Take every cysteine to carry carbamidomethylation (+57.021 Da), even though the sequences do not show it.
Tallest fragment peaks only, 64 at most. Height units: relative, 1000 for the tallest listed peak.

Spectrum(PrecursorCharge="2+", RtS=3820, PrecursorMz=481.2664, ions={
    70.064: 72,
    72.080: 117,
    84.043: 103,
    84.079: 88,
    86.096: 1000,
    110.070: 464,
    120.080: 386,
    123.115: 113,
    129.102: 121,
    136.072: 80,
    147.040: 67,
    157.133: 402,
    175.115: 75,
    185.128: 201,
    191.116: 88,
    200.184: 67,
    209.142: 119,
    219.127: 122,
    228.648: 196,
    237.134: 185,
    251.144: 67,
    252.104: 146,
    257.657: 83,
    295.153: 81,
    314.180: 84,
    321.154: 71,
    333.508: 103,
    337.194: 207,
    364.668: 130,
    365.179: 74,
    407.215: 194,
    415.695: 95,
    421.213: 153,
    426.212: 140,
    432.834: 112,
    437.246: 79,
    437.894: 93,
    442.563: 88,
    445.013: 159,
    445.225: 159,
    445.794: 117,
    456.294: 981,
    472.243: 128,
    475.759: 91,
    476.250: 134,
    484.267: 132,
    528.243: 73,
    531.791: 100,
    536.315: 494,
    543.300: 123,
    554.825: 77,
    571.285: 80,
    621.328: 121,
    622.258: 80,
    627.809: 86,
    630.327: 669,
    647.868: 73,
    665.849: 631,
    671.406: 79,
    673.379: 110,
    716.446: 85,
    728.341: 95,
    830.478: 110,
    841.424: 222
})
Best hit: no confident match

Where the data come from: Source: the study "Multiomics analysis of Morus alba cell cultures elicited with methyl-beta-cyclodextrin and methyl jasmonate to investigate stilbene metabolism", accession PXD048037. Sample: Morus alba. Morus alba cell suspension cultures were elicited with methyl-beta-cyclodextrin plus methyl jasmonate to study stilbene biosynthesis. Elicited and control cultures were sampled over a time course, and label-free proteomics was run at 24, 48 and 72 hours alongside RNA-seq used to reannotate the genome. The sample: material: suspension culture cells; extract: total protein, phenol extraction, tryptic digest. Proteolysis was carried out with trypsin. Instrument: 6550 iFunnel Q-TOF LC/MS; fragmentation: CID.